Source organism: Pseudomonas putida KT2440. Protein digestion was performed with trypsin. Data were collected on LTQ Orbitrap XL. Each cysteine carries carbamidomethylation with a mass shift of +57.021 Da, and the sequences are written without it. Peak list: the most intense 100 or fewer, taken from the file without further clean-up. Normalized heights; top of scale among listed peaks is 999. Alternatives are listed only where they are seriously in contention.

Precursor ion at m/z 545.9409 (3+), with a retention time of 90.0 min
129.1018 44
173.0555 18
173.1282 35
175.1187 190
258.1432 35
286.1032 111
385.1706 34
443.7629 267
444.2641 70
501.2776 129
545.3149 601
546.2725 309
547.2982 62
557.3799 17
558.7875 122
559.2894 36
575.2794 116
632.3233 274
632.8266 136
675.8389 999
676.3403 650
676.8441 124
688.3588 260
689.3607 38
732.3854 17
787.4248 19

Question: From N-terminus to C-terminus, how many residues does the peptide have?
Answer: Number of residues: 14.

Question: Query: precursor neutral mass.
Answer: With 1.00728 as the proton mass, (m/z − 1.00728) × 3 = 1634.801 Da.

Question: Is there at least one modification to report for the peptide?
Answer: Negative.

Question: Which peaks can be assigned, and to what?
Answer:
175.1187	y1 +R
443.7629	y7^2+
501.2776	y8^2+ +D
558.7875	y9^2+ +D
632.3233	y10^2+ +F
675.8389	y11^2+ +S
732.3854	y12^2+ +L
173.0555	b2 +DG
258.1432	a3
444.2641	y7^2+ 13C
559.2894	y9^2+ 13C
632.8266	y10^2+ 13C
676.3403	y11^2+ 13C
676.8441	y11^2+ 13C2

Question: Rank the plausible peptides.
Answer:
- DGLSFDDAREQVKR	99%

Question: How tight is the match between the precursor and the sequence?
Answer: The theoretical m/z is 545.9410, which gives an error of -0.2 ppm.